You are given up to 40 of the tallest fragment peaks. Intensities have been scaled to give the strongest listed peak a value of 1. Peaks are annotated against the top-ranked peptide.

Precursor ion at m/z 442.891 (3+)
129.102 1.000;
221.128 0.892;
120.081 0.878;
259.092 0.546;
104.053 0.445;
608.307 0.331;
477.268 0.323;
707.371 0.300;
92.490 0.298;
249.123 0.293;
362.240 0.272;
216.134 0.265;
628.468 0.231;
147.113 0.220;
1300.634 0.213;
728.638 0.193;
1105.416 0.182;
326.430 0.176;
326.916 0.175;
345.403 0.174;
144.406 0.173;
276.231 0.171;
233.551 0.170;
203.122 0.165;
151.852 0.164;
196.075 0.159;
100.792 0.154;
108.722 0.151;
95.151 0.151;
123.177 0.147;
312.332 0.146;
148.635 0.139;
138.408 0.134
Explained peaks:
immonium M 104.053
immonium F 120.081
y1-H2O 129.102
y1 147.113
SK internal 216.134
a2 221.128
b2 249.123
EE internal 259.092
y3 362.240
y4 477.268
y5 608.307
y6 707.371
What it could be:
#1 TFEEIVMDSKK | very high
Explained intensity: 61%; Species: Sparus aurata; Order taken from the database: T1-F2, E3-I5, S9-K10

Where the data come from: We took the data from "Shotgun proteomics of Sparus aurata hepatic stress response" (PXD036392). This sample is of Sparus aurata origin. Digestion protease: trypsin. Tandem mass spectra were obtained on Q Exactive.